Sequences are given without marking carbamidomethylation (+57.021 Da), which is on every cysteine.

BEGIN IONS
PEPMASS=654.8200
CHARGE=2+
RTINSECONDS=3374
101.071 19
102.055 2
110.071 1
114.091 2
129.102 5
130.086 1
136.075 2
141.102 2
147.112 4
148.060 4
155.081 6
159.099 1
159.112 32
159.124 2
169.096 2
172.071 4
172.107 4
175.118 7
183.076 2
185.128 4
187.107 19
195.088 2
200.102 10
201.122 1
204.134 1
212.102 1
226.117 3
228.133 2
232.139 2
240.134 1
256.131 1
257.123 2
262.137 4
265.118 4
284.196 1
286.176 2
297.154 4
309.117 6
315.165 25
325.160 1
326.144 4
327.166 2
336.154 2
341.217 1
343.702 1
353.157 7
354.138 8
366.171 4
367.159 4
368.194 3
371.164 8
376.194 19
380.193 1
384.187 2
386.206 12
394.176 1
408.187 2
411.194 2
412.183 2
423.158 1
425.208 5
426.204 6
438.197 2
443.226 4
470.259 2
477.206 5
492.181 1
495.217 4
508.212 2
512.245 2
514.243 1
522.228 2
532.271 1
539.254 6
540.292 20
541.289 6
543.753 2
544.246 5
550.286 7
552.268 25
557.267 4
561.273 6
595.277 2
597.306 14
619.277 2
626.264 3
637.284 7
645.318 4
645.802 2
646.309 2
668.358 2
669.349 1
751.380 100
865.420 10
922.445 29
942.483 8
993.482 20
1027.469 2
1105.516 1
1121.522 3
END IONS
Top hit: SVQAGNPGGPGPGGR at M+1
Certainty: probable
Mods: none
Matched intensity: 69%
Protein: Far upstream element-binding protein 1 (FUBP1, Q96AE4)
Protein's organism: Homo sapiens
Stretches of unproven order: S1-V2, P7-G8, P12-G13
Identified fragments:
mz,ion
175.118,y1
232.139,y2
540.292,y6
597.306,y7
751.380,y9
376.194,y9^2
993.482,y12
561.273,y13^2
187.107,b2
315.165,b3
386.206,b4
443.226,b5
557.267,b6
865.420,b10
922.445,b11
169.096,b2-H2O
297.154,b3-H2O
368.194,b4-H2O
425.208,b5-H2O
426.204,b5-NH3
539.254,b6-H2O
637.284,b7-NH3
159.112,a2
645.318,precursor-H2O^2
645.802,precursor-NH3^2
155.081,internal PG
172.071,internal GN
172.107,internal QA-CO
200.102,internal QA
212.102,internal NP
228.133,internal VQ
257.123,internal QAG
326.144,internal GNPG
371.164,internal QAGN
101.071,imm. Q
646.309,precursor-NH3^2 M+1

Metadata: Source organism: Homo sapiens. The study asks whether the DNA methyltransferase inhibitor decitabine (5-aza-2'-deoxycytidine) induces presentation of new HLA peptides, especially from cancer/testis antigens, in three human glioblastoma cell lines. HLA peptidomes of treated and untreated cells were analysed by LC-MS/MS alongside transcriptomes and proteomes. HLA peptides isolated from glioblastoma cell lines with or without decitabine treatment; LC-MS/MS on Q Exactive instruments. Conditions of this sample: material: glioblastoma cell line cells. Fragmentation | HCD.